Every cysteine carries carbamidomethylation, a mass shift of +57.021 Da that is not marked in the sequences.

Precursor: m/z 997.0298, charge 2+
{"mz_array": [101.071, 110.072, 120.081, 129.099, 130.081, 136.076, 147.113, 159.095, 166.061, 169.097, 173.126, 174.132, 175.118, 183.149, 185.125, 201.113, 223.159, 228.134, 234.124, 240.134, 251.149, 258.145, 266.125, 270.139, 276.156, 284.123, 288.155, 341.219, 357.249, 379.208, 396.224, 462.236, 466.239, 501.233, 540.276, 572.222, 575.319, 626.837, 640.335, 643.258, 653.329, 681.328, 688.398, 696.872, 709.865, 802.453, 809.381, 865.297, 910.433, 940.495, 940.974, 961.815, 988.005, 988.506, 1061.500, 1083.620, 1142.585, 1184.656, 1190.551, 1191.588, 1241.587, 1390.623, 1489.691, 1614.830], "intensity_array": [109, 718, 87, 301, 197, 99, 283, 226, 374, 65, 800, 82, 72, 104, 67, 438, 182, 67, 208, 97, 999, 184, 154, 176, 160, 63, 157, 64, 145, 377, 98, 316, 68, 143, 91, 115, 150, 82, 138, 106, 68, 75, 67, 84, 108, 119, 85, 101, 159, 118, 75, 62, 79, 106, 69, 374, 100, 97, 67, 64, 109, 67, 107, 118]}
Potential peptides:
1) IHQSTNQTPALNLLWEK (confident, 99%)
Matched intensity: 55%
Source protein: Focadhesin (FOCAD, Q5VW36)
Location: 38-54
Residues whose order the peaks leave open: T5-N6, P9-L11
Ions assigned: 251.149 = b2; 110.072 = Imm-H; 379.208 = b3; 1083.620 = y9; 462.236 = y3; 147.113 = y1; 159.095 = Imm-W; 258.145 = y2-H2O; 223.159 = a2; 276.156 = y2; 910.433 = b8; 266.125 = internal HQ; 575.319 = y4; 802.453 = y6; 1614.830 = y14; 940.495 = y16 2+; 101.071 = Imm-Q; 709.865 = b13 2+; 988.506 = precursor-NH3 2+; 396.224 = internal PALN; 1184.656 = y10; 809.381 = b7; 988.005 = precursor-H2O 2+; 681.328 = b6; 1061.500 = b10-NH3; 653.329 = b12 2+; 466.239 = b4; 228.134 = internal LN; 688.398 = y5; 169.097 = internal PA; 1191.588 = b11; 341.219 = internal LNL

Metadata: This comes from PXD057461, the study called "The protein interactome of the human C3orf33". Source organism: Homo sapiens. Recorded for this sample: strain: U2OS; material: cells; genotype: stable expression of 3xFlag-tagged C3orf33; treatment: anti-Flag affinity purification; medium: DMEM high glucose with 10% FBS; extract: anti-Flag bead eluate (3xFlag peptide competition). Digestion of the proteins employed trypsin. Acquisition was done on Q Exactive.